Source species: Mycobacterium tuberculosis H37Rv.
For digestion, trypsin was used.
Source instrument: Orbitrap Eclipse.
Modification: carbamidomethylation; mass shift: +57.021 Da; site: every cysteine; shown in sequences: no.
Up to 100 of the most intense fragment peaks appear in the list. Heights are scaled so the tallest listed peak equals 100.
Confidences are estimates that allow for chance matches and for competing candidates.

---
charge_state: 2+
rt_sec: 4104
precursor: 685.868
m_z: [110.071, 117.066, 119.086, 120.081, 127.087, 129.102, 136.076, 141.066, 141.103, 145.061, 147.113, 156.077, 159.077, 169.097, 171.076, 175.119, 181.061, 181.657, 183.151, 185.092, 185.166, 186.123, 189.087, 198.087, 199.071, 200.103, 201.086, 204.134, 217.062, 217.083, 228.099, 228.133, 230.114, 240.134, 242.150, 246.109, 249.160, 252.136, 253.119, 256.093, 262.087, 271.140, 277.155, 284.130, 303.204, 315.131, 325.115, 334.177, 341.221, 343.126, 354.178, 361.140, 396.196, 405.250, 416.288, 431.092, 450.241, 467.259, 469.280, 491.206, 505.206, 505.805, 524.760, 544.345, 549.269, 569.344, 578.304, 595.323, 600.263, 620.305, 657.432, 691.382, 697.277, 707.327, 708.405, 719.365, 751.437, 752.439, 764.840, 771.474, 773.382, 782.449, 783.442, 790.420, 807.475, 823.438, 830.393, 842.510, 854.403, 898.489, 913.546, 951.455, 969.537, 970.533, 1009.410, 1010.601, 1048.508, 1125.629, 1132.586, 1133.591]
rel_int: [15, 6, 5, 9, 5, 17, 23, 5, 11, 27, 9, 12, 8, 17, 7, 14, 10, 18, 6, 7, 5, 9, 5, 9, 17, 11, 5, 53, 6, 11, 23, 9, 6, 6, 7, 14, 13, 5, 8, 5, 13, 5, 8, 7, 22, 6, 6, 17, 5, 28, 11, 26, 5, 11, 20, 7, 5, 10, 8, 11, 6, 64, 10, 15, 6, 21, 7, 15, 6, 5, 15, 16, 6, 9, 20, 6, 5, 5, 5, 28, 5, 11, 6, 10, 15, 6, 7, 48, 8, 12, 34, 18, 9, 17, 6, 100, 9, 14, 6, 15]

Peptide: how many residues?
It contains 14 residues.

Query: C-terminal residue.
Lysine, symbol K.

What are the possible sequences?
  SGTDPAANLQLVGK | 99%

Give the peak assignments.
m/z 1010.601: y10
m/z 505.805: y10^2+
m/z 204.134: y2
m/z 842.510: y8
m/z 913.546: y9
m/z 343.126: b4-H2O
m/z 771.474: y7
m/z 145.061: b2
m/z 361.140: b4
m/z 228.099: b3-H2O
m/z 303.204: y3
m/z 416.288: y4
m/z 199.071: TD-H2O internal
m/z 129.102: y1-H2O
m/z 169.097: PA internal
m/z 595.323: PAANLQ internal
m/z 657.432: y6
m/z 544.345: y5
m/z 246.109: b3
m/z 1125.629: y11
m/z 141.103: PA-CO internal
m/z 354.178: PAAN internal
m/z 217.083: TD internal
m/z 467.259: PAANL internal
m/z 228.133: NL internal
m/z 147.113: y1
m/z 186.123: y2-H2O
m/z 469.280: NLQL internal
m/z 159.077: GT internal
m/z 242.150: LQ internal
m/z 600.263: b7
m/z 240.134: PAA internal
m/z 697.277: b8-NH3
m/z 117.066: a2
m/z 189.087: TD-CO internal
m/z 141.066: GT-H2O internal
m/z 341.221: QLV internal
Probable co-eluting peptide: YM[+15.9949]HHYNFPPFSTGETGR (3+), giving y1 175.119, y6 620.305, y8 854.403, y9 951.455, y10 1048.508